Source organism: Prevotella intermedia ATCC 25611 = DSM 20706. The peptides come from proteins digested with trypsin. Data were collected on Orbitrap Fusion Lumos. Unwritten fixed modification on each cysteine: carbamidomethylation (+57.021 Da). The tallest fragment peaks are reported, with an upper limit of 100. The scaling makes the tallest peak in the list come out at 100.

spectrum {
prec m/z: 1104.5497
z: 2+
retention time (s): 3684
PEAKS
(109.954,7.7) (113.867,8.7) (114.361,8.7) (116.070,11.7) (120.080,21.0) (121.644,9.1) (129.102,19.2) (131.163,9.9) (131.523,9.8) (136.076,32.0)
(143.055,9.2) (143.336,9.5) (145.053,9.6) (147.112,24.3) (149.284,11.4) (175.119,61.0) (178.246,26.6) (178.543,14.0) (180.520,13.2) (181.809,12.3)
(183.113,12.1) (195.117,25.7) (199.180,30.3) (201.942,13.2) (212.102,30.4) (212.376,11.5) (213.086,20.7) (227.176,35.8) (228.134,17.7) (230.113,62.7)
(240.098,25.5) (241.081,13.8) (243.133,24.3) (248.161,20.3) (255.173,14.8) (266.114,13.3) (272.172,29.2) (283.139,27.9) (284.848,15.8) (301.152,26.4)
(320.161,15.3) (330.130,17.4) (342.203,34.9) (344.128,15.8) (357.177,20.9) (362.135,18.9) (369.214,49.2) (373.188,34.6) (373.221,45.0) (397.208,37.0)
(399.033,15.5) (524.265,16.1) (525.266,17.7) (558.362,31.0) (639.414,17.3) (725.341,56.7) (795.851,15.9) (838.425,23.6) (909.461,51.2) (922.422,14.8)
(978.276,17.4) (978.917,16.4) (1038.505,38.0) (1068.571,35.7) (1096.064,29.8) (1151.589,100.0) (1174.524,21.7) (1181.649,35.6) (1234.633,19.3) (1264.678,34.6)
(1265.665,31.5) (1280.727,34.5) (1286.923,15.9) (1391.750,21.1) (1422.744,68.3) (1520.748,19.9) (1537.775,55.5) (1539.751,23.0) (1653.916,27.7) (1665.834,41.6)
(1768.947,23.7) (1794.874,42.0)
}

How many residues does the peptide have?
Peptide length = 20 residues.

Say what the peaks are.
y1 at 175.119, y4 at 524.265, y6 at 725.341, y7 at 838.425, y8 at 909.461, y9 at 1038.505, y10 at 1151.589, y11 at 1264.678, y13 at 1422.744, y14 at 1537.775, y15 at 1665.834, y16 at 1794.874, b2 at 230.113, b3 at 301.152, y14-NH3 at 1520.748, b2-H2O at 212.102, b2-NH3 at 213.086, b3-H2O at 283.139, b4-NH3 at 397.208, b5-H2O at 525.266, IL-CO internal at 199.180, IL internal at 227.176, IE internal at 243.133, Imm-F at 120.080

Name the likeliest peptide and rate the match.
QTAIEQDGTILEALSNAMFR, near certain

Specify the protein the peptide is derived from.
Translation initiation factor IF-1 (infA, A0A0H5B2R5), residues 4 to 23.

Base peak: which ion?
That's y10 at m/z 1151.589, in other words the last 10 residues (LEALSNAMFR), charge 1+.

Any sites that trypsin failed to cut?
No site was missed.